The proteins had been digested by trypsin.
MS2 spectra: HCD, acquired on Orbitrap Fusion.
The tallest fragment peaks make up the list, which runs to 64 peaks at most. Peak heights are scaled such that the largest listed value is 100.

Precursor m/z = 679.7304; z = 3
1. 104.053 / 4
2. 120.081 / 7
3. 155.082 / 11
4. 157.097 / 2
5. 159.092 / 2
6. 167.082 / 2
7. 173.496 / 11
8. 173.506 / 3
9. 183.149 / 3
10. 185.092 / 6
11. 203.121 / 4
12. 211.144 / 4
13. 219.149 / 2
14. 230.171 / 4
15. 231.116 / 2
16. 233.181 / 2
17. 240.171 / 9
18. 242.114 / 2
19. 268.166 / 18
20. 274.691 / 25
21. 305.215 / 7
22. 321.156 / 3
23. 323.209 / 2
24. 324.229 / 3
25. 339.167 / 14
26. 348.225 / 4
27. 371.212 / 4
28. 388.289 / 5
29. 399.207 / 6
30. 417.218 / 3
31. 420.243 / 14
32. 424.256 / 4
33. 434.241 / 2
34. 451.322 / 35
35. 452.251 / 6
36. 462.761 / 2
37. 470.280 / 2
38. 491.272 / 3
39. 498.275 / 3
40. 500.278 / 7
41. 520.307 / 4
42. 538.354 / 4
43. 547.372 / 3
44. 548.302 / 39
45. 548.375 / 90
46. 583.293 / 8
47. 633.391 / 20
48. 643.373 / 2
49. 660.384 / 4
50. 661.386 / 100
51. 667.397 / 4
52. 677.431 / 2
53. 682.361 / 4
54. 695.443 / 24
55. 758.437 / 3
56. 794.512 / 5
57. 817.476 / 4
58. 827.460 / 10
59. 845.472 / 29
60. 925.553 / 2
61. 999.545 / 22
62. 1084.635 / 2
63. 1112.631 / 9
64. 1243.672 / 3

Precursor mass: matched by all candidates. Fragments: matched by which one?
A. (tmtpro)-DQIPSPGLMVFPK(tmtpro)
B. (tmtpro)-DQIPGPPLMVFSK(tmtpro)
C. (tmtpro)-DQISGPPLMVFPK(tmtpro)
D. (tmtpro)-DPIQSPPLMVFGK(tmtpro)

Final answer: A, (tmtpro)-DQIPSPGLMVFPK(tmtpro). A count of matched b and y ions gives 15 for A, 6 for B, 13 for C and 4 for D.

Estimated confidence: very high
Marked peaks: {"imm(M)": 104.053, "imm(F)": 120.081, "int. PG": 155.082, "int. PS-CO": 157.097, "int. PS-H2O": 167.082, "int. IP-CO": 183.149, "int. PS": 185.092, "int. MV-CO": 203.121, "int. IP": 211.144, "int. MV": 231.116, "int. SPG": 242.114, "int. PGL": 268.166, "y2²⁺": 274.691, "tag ion": 305.215, "int. PSPG": 339.167, "y3²⁺": 348.225, "int. PGLM": 399.207, "b1": 420.243, "y1": 451.322, "int. PSPGL": 452.251, "int. LMVF": 491.272, "int. PGLMV": 498.275, "a2": 520.307, "b2": 548.302, "y2": 548.375, "int. PSPGLM": 583.293, "a3": 633.391, "b3-H2O": 643.373, "b3": 661.386, "y3-H2O": 677.431, "y3": 695.443, "b4": 758.437, "y4": 794.512, "a5": 817.476, "b5-H2O": 827.460, "b5": 845.472, "y5": 925.553, "b7": 999.545, "a8": 1084.635, "b8": 1112.631, "b9": 1243.672}